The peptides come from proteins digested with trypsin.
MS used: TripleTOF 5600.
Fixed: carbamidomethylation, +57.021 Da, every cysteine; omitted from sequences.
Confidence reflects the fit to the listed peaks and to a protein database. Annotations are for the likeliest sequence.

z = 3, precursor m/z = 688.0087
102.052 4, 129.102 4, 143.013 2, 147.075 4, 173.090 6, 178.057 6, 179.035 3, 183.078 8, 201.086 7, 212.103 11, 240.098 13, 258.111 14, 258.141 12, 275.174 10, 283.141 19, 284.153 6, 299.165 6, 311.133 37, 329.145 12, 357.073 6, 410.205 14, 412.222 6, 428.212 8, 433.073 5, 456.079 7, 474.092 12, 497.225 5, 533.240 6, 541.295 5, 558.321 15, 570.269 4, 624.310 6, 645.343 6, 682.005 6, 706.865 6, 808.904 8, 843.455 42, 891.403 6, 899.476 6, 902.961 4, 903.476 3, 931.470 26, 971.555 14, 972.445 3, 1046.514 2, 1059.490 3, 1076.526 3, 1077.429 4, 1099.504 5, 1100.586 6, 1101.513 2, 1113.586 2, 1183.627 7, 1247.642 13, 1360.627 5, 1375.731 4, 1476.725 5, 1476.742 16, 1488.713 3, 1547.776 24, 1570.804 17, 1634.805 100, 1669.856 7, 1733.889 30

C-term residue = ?
K, that is, lysine.

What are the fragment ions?
129.102 is y1-H2O; 173.090 is a2; 183.078 is b2-H2O; 201.086 is b2; 240.098 is b3-H2O; 258.111 is b3; 258.141 is y2-NH3; 275.174 is y2; 311.133 is b4-H2O; 329.145 is b4; 410.205 is b5-H2O; 412.222 is int PSVQ; 428.212 is b5; 533.240 is int QM(+15.99)EK; 541.295 is y5-NH3; 558.321 is y5; 624.310 is y11²⁺; 682.005 is p-H2O³⁺; 808.904 is y15-H2O²⁺; 843.455 is y8; 899.476 is y18-CH4SO²⁺; 902.961 is y17²⁺; 931.470 is y18²⁺; 971.555 is y9; 1100.586 is y10; 1183.627 is y11-CH4SO; 1247.642 is y11; 1476.742 is y13; 1547.776 is y14; 1570.804 is y15-CH4SO; 1634.805 is y15; 1733.889 is y16

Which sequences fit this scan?
1) EAGAVSATQM(+15.99)EKPTSPSVQK, near certain

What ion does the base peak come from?
m/z: 1634.805 | Ion: y15 | Description: the last 15 residues (SATQMEKPTSPSVQK), charge 1+

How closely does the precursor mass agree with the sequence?
theoretical_mz=688.0089; error=-0.3 ppm.

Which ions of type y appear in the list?
y2, y5, y8, y9, y10, y11, y13, y14, y15, y16, y17 and y18.

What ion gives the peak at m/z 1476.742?
Peak m/z 1476.742 -> y13: the last 13 residues (TQMEKPTSPSVQK), charge 1+.